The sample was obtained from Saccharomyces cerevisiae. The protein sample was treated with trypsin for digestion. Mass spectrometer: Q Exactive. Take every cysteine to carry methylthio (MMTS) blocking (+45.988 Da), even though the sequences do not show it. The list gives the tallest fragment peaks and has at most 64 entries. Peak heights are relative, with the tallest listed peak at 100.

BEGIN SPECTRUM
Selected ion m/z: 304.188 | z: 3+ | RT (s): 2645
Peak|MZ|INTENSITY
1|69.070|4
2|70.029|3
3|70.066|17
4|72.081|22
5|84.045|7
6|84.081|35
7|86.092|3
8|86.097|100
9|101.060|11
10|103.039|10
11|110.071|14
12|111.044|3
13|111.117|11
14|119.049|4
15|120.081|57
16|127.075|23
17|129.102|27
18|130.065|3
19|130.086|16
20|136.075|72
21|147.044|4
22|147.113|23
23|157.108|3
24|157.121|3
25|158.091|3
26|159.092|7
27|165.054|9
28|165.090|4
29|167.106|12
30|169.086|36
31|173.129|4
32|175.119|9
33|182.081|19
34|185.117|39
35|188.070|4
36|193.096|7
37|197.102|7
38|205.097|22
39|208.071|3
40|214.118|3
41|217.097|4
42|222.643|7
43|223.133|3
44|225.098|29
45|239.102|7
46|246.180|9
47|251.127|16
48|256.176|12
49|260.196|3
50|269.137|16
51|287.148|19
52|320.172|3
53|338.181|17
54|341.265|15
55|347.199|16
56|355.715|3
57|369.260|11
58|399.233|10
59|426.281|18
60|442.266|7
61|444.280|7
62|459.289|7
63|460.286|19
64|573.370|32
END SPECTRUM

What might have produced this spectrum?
{"LSHLIATR": "99%"}

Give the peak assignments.
- y(1), 175.119
- y(3), 347.199
- y(4), 460.286
- y(5), 573.370
- y(6)++, 355.715
- y(7)++, 399.233
- b(3), 338.181
- y(1)-H2O, 157.108
- y(1)-NH3, 158.091
- b(3)-H2O, 320.172
- a(2), 173.129
- immonium L/I, 86.097
- immonium H, 110.071